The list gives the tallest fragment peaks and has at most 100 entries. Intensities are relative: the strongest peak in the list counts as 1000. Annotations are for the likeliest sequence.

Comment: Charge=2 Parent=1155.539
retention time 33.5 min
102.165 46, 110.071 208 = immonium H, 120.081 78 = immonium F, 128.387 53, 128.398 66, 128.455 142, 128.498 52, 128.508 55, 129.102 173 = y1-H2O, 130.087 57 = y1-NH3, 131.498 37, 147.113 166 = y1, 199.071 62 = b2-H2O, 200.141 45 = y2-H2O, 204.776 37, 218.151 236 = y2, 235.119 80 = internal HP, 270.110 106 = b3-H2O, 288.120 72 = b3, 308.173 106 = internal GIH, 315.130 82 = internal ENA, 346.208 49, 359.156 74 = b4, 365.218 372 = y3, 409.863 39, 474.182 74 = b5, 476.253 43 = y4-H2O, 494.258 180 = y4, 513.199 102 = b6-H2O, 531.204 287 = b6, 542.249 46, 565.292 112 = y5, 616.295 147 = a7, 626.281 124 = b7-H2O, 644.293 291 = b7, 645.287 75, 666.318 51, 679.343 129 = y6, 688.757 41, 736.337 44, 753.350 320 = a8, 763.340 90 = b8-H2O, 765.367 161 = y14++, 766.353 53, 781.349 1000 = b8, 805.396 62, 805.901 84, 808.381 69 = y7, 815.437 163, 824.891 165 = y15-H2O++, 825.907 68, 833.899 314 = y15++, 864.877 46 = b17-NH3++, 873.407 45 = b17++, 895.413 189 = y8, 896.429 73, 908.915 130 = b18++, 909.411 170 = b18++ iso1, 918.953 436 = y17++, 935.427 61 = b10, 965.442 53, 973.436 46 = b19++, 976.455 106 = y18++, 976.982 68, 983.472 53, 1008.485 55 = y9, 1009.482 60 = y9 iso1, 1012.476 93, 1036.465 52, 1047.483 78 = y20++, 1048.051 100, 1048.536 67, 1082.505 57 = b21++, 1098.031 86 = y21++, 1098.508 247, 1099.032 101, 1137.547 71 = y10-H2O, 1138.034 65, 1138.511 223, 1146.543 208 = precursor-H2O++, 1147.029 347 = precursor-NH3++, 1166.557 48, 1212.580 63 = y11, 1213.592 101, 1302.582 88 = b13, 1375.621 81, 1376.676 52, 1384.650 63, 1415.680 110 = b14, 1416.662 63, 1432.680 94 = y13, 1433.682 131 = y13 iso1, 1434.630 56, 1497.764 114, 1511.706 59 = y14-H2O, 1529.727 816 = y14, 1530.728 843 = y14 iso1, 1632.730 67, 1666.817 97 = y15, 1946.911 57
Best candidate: DTAADGIHPGYGFLSENAEFAK - 0.99
Formula: C103H148N26O35
Monoisotopic mass: 2309.0600 Da
Matched intensity: 76%
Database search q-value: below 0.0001
Organism: Cellulophaga lytica
Neutral mass: 2309.063 Da

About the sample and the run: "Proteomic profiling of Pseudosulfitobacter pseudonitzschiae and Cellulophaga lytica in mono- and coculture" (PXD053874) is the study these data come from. Organisms in this study: Cellulophaga lytica and Pseudosulfitobacter pseudonitzschiae. Cells harvested from RMAR agar plates, lysed in SDS/DTT buffer by sonication, digested using protein aggregation capture on microparticles; nano-LC (nLC1000) Orbitrap Exploris 480 data-dependent MS/MS, label-free quantification with MaxQuant. Enzyme: trypsin. The instrument in this experiment was Orbitrap Exploris 480; ions were fragmented by HCD.